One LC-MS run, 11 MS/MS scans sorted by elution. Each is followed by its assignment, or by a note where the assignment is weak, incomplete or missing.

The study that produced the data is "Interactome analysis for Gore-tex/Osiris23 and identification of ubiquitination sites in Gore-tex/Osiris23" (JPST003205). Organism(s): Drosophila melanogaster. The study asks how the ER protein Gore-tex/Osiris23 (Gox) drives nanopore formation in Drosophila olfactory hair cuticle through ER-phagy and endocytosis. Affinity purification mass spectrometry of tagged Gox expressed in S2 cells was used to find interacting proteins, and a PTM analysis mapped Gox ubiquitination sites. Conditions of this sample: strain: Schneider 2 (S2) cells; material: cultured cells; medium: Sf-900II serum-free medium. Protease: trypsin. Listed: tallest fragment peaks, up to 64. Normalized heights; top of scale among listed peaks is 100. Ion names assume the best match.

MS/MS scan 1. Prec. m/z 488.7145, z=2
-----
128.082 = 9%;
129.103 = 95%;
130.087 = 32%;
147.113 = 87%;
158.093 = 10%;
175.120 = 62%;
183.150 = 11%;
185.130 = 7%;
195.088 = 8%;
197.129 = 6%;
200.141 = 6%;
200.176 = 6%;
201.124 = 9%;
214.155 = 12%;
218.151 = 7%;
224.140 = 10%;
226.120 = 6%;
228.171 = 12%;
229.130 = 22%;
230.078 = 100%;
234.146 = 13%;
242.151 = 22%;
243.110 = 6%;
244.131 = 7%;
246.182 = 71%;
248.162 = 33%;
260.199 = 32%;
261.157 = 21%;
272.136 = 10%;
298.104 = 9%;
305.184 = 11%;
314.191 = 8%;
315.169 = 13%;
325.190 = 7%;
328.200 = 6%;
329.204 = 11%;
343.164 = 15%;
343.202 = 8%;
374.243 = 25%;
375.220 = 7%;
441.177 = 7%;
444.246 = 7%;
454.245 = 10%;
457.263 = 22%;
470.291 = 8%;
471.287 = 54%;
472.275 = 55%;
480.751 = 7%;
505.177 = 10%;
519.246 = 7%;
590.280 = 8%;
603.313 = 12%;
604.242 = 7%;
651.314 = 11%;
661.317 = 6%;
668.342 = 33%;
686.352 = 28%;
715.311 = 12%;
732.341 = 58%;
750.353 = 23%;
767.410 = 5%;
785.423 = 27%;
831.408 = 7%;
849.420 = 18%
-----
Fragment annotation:
147.113  y(1)
218.151  y(2)
519.246  y(5)
590.280  y(6)
661.317  y(7)
129.103  y(1)-H2O
130.087  y(1)-NH3
200.141  y(2)-H2O
201.124  y(2)-NH3
298.104  b(3)-H2O
Putative IDs:
  EGEAADGEAK	90%
Elemental formula: C38H61N11O19; Precursor mass error: -0.1 ppm; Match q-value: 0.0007; Residues the ladder does not order: E1-E3, D6-E8

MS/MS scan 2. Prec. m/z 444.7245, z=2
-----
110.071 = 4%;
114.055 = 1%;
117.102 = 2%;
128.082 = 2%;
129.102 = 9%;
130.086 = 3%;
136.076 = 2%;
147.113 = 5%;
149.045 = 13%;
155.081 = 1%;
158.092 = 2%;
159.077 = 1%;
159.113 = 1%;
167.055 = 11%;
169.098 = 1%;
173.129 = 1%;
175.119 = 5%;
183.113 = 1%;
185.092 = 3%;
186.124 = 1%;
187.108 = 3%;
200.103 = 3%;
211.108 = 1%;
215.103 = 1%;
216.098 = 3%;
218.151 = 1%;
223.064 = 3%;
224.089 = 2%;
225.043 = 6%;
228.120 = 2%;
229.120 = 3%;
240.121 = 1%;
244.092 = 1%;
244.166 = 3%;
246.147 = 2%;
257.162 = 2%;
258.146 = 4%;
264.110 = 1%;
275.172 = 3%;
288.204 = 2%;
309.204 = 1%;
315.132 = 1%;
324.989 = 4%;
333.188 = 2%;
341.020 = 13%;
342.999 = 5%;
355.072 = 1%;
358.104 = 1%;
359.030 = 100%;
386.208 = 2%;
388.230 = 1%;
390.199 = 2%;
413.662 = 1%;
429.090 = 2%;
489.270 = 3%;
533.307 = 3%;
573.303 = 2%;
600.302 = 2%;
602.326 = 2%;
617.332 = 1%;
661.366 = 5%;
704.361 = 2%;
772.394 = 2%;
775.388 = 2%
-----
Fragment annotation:
147.113  y(1)
275.172  y(2)
390.199  y(3)
489.270  y(4)
617.332  y(5)
704.361  y(6)
775.388  y(7)
114.055  b(1)
185.092  b(2)
129.102  y(1)-H2O
130.086  y(1)-NH3
257.162  y(2)-H2O
258.146  y(2)-NH3
600.302  y(5)-NH3
Putative IDs:
  [Acetyl]-AASQVDQK	90%
Elemental formula: C36H61N11O15; Precursor mass error: -0.5 ppm; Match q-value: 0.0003; Residues the ladder does not order: none

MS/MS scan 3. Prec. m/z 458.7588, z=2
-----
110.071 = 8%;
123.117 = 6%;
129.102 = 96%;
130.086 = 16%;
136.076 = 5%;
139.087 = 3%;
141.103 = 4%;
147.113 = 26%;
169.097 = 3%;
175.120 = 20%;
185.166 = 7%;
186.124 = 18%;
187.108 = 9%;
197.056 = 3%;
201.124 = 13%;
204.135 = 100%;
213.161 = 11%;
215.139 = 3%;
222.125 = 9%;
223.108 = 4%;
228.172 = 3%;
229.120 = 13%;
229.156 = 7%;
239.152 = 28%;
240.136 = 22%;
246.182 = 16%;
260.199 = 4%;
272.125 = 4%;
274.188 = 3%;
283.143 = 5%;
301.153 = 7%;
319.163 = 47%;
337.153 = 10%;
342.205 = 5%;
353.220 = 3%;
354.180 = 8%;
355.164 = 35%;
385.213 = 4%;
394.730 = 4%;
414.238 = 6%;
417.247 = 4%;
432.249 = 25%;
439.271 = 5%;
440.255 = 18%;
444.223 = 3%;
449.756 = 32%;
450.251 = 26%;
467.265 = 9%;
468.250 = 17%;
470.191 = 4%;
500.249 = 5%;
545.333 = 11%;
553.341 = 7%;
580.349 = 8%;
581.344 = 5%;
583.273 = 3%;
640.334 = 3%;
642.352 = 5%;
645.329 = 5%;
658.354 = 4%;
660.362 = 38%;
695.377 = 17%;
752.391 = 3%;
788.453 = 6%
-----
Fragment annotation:
147.113  y(1)
204.135  y(2)
319.163  y(3)
432.249  y(4)
545.333  y(5)
660.362  y(6)
788.453  y(7)
394.730  y(7)²⁺
129.102  y(1)-H2O
130.086  y(1)-NH3
186.124  y(2)-H2O
187.108  y(2)-NH3
301.153  y(3)-H2O
414.238  y(4)-H2O
642.352  y(6)-H2O
239.152  b(2)-H2O
240.136  b(2)-NH3
354.180  b(3)-H2O
355.164  b(3)-NH3
467.265  b(4)-H2O
468.250  b(4)-NH3
580.349  b(5)-H2O
695.377  b(6)-H2O
752.391  b(7)-H2O
449.756  precursor-H2O²⁺
450.251  precursor-NH3²⁺
201.124  DI-CO internal
229.120  DI internal
342.205  DII internal
Putative IDs:
  QKDIIDGK	99%
Elemental formula: C39H69N11O14; Precursor mass error: +0.5 ppm; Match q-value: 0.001; Residues the ladder does not order: none

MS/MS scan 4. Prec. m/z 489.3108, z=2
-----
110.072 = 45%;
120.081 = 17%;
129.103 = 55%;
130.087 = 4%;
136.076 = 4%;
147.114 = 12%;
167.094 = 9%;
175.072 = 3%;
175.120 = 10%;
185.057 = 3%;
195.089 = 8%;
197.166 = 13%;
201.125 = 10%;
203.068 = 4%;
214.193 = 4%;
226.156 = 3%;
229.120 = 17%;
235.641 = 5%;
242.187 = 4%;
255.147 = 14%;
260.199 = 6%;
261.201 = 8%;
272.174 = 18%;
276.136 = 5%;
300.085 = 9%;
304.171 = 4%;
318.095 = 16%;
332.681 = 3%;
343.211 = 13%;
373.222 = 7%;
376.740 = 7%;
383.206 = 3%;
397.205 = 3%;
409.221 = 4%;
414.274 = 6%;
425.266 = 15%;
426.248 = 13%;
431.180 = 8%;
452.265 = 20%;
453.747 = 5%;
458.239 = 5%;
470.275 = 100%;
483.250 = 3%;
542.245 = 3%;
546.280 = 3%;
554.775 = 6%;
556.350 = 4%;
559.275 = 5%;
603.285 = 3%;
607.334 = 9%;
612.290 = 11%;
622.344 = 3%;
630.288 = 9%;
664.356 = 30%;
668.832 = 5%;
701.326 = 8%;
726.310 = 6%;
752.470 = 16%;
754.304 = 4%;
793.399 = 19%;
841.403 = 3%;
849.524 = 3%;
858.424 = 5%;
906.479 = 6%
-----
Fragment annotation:
147.114  y(1)
414.274  y(4)
556.350  y(6)
752.470  y(8)
376.740  y(8)²⁺
849.524  y(9)
425.266  y(9)²⁺
226.156  b(2)
129.103  y(1)-H2O
130.087  y(1)-NH3
Putative IDs:
  KPPVAAPAVK	90%
Elemental formula: C46H80N12O11; Precursor mass error: +0.1 ppm; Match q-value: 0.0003; Residues the ladder does not order: P3-V4, P7-V9

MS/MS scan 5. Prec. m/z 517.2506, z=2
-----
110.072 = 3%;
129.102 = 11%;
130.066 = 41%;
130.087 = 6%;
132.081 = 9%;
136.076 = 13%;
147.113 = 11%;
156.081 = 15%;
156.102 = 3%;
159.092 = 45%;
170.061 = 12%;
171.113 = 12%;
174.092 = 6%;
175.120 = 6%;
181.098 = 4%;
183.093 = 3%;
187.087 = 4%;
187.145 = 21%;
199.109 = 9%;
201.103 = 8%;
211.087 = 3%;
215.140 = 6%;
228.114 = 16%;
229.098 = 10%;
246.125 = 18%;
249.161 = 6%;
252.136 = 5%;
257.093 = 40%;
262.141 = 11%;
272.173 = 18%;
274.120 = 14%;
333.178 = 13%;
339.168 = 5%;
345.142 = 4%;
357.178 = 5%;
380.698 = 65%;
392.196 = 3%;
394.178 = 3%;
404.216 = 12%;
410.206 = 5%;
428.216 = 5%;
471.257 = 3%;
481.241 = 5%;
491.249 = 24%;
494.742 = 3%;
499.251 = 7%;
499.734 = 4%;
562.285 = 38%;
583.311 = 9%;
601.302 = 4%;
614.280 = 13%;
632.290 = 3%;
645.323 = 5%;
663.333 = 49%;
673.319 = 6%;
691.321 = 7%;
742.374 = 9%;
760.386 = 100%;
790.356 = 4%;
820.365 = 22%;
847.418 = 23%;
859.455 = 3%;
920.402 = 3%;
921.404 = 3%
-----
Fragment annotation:
147.113  y(1)
262.141  y(2)
333.178  y(3)
404.216  y(4)
491.249  y(5)
246.125  y(5)²⁺
562.285  y(6)
663.333  y(7)
760.386  y(8)
380.698  y(8)²⁺
847.418  y(9)
274.120  b(2)
129.102  y(1)-H2O
130.087  y(1)-NH3
645.323  y(7)-H2O
742.374  y(8)-H2O
171.113  PT-CO internal
181.098  PT-H2O internal
199.109  PT internal
345.142  SAAD internal
357.178  SPTA internal
428.216  PTASA internal
499.251  PTASAA internal
159.092  Imm-W
Putative IDs:
  WSPTASAADK	99%
Elemental formula: C45H68N12O16; Precursor mass error: -0.9 ppm; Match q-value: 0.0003; Residues the ladder does not order: none

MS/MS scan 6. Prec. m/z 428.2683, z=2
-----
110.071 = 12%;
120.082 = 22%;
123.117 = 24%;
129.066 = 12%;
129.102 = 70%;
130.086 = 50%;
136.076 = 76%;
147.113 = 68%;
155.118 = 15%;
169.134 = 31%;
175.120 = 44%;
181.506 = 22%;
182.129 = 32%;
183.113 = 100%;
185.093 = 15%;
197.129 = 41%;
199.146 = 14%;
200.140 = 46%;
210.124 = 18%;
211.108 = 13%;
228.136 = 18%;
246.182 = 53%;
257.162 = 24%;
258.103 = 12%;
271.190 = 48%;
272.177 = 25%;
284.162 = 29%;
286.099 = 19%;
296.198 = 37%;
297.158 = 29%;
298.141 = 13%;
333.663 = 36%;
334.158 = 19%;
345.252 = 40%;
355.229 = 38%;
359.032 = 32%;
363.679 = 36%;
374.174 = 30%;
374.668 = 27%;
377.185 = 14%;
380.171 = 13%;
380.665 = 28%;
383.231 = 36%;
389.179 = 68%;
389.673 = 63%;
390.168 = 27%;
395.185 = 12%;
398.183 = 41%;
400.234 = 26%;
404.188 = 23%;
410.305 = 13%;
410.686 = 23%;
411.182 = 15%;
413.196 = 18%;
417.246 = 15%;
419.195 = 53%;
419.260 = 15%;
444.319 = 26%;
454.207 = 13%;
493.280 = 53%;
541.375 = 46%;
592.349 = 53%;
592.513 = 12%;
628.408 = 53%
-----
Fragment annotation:
147.113  y(1)
246.182  y(2)
345.252  y(3)
444.319  y(4)
541.375  y(5)
271.190  y(5)²⁺
628.408  y(6)
228.136  b(2)
129.102  y(1)-H2O
130.086  y(1)-NH3
355.229  y(7)-H2O²⁺
210.124  b(2)-H2O
211.108  b(2)-NH3
297.158  b(3)-H2O
298.141  b(3)-NH3
493.280  b(5)-H2O
592.349  b(6)-H2O
200.140  a(2)
419.260  precursor-H2O²⁺
284.162  VSP internal
296.198  PVV internal
383.231  VSPV internal
Putative IDs:
  QVSPVVVK	99%
Elemental formula: C39H70N10O11; Precursor mass error: -0.6 ppm; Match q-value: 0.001; Residues the ladder does not order: Q1-V2

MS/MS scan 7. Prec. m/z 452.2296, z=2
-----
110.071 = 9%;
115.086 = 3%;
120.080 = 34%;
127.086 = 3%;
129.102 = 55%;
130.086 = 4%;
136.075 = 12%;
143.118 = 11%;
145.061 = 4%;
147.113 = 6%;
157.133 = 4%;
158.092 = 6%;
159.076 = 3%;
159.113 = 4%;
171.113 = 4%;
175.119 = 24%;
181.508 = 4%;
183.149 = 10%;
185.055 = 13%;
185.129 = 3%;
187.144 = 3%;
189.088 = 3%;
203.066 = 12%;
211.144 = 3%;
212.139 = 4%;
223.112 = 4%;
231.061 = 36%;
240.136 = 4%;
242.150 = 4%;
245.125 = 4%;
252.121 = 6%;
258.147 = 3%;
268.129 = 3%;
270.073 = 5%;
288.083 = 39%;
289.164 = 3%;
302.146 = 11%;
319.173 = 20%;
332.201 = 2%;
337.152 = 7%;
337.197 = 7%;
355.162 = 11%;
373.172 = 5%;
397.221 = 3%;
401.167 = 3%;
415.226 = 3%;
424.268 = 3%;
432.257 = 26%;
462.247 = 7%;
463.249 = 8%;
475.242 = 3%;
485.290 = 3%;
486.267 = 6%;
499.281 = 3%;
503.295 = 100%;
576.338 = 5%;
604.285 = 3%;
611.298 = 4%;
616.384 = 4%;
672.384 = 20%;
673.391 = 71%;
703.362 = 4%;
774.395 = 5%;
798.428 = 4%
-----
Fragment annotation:
175.119  y(1)
319.173  y(3)
432.257  y(4)
503.295  y(5)
616.384  y(6)
673.391  y(7)
231.061  b(2)
288.083  b(3)
401.167  b(4)
158.092  y(1)-NH3
245.125  y(2)-NH3
302.146  y(3)-NH3
415.226  y(4)-NH3
486.267  y(5)-NH3
270.073  b(3)-H2O
203.066  a(2)
373.172  a(4)
143.118  GI-CO internal
145.061  GS internal
157.133  IA-CO internal
171.113  GI internal
185.129  IA internal
240.136  IGS-H2O internal
242.150  GIA internal
258.147  IGS internal
Putative IDs:
  DDGIAIGSR	99%
Elemental formula: C36H62N12O15; Precursor mass error: -1.2 ppm; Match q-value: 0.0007; Residues the ladder does not order: G7-S8

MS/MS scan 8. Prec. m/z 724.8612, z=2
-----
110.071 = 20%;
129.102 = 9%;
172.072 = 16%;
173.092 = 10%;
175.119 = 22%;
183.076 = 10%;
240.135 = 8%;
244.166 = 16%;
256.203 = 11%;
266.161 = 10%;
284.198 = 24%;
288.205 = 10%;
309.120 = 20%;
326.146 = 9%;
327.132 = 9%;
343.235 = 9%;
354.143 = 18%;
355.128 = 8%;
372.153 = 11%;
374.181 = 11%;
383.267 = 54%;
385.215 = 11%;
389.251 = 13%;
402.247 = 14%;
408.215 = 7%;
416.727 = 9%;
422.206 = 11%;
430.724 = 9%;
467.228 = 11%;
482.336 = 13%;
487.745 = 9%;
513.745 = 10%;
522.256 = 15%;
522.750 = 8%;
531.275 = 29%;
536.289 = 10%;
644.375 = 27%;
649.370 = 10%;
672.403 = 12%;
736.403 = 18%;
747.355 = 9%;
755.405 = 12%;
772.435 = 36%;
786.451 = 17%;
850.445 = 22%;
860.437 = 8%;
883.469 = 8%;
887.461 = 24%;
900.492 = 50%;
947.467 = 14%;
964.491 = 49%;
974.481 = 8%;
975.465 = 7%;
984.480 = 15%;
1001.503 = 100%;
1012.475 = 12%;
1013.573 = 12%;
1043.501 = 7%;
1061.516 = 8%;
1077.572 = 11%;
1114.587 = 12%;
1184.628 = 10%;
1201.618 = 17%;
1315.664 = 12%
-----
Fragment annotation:
175.119  y(1)
288.205  y(2)
389.251  y(3)
536.289  y(4)
649.370  y(5)
736.403  y(6)
850.445  y(7)
964.491  y(8)
1077.572  y(9)
372.153  b(4)
672.403  y(6)-CH4SO
786.451  y(7)-CH4SO
900.492  y(8)-CH4SO
947.467  y(8)-NH3
1013.573  y(9)-CH4SO
183.076  b(2)-H2O
354.143  b(4)-H2O
355.128  b(4)-NH3
467.228  b(5)-H2O
173.092  a(2)
Putative IDs:
  EAGNINNSLM[Oxidation]TLR	99%
Elemental formula: C58H101N19O22S; Precursor mass error: -0.7 ppm; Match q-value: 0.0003; Residues the ladder does not order: E1-N4
Another precursor seems to contribute: HKHSQELNSINDQLENLR (3+), giving b(2) 266.161, y(3) 402.247, y(5) 644.375, b(6) 747.355, y(6) 772.435, b(7) 860.437, y(7) 887.461, b(8) 974.481, y(8) 1001.503, b(9) 1061.516, y(9) 1114.587, y(10) 1201.618, y(11) 1315.664

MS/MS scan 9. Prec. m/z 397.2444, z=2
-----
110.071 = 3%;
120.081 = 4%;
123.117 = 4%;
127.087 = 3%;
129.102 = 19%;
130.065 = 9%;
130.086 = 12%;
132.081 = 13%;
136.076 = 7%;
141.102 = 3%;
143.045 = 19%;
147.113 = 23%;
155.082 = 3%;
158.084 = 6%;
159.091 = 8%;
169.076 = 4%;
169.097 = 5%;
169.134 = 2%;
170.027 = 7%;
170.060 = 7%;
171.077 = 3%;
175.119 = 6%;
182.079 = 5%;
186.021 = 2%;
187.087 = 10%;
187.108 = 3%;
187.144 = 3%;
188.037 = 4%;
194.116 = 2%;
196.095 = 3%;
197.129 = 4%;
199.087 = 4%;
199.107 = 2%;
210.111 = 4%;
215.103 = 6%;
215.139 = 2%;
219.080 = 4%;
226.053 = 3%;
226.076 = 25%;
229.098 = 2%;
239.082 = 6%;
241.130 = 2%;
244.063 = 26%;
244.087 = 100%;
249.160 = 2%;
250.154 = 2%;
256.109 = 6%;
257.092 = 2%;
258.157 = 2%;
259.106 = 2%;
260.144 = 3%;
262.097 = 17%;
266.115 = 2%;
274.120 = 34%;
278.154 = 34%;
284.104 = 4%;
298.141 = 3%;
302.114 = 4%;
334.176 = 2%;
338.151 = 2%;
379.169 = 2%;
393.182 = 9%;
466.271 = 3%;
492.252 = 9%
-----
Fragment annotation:
147.113  y(1)
466.271  y(4)
215.139  b(2)
129.102  y(1)-H2O
130.086  y(1)-NH3
197.129  b(2)-H2O
187.144  a(2)
136.076  Imm-Y
Putative IDs:
  ITIYGVK	80%
  another sequence or form	20%

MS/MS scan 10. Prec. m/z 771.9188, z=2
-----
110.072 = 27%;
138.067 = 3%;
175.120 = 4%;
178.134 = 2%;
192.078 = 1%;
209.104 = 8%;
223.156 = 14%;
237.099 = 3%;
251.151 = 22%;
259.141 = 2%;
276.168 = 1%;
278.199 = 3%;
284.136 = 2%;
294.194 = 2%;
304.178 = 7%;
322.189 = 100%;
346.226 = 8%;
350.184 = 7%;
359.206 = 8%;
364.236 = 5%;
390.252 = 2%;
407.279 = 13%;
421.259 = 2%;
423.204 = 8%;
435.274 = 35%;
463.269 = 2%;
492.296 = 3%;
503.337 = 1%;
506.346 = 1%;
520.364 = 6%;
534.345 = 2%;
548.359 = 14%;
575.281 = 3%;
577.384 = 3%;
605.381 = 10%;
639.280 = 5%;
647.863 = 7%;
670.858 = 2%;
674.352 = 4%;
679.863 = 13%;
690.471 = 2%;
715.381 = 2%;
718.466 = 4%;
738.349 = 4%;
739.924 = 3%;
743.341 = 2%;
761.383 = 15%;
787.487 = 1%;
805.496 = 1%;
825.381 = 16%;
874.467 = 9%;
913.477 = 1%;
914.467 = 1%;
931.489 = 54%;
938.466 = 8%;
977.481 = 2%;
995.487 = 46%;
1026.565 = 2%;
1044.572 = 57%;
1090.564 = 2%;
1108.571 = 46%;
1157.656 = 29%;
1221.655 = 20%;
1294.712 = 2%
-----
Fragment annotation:
175.120  y(1)
276.168  y(2)
423.204  y(3)
639.280  y(5)
738.349  y(6)
825.381  y(7)
938.466  y(8)
995.487  y(9)
1108.571  y(10)
1221.655  y(11)
679.863  y(12)²⁺
715.381  y(13)²⁺
322.189  b(3)
435.274  b(4)
548.359  b(5)
605.381  b(6)
718.466  b(7)
805.496  b(8)
259.141  y(2)-NH3
359.206  y(3)-CH4SO
575.281  y(5)-CH4SO
674.352  y(6)-CH4SO
761.383  y(7)-CH4SO
874.467  y(8)-CH4SO
931.489  y(9)-CH4SO
977.481  y(9)-H2O
1044.572  y(10)-CH4SO
1090.564  y(10)-H2O
1157.656  y(11)-CH4SO
1294.712  y(12)-CH4SO
647.863  y(12)-CH4SO²⁺
670.858  y(12)-H2O²⁺
304.178  b(3)-H2O
787.487  b(8)-H2O
294.194  a(3)
407.279  a(4)
520.364  a(5)
577.384  a(6)
690.471  a(7)
739.924  precursor-CH4SO²⁺
209.104  AH internal
223.156  HL-CO internal
251.151  HL internal
364.236  HLL internal
421.259  HLLG internal
110.072  Imm-H
Putative IDs:
  IAHLLGLSVTDM[Oxidation]TR	99%
Elemental formula: C66H115N19O21S; Precursor mass error: -0.3 ppm; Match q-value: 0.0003; Residues the ladder does not order: T10-D11

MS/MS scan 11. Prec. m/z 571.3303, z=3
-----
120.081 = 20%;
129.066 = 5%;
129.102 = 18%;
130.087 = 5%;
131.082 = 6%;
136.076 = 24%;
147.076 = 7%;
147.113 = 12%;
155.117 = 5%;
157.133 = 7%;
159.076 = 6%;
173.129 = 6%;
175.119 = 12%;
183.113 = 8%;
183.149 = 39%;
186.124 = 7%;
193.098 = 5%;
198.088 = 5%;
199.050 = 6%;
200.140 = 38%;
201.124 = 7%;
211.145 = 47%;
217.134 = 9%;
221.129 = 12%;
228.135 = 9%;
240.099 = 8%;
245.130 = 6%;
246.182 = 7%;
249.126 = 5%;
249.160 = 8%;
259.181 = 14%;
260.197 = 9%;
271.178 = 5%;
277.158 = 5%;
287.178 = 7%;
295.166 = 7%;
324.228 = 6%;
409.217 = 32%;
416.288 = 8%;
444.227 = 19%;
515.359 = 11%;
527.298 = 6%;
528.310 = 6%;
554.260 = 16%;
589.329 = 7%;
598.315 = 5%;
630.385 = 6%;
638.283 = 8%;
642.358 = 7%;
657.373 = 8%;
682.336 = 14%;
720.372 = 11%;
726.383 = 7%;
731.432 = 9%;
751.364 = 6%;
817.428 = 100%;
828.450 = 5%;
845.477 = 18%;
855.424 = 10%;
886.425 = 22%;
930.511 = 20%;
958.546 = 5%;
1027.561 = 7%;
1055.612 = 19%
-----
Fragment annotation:
147.113  y(1)
260.197  y(2)
416.288  y(4)
515.359  y(5)
630.385  y(6)
731.432  y(7)
845.477  y(8)
1055.612  y(10)
528.310  y(10)²⁺
228.135  b(2)
657.373  b(6)
129.102  y(1)-H2O
130.087  y(1)-NH3
828.450  y(8)-NH3
200.140  a(2)
120.081  Imm-F
Putative IDs:
  NLGKPFPLNTDVGVLK	99%
Elemental formula: C79H130N20O22; Precursor mass error: +1.3 ppm; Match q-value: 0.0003; Residues the ladder does not order: N1-L2, G3-F6, P7-L8, G13-V14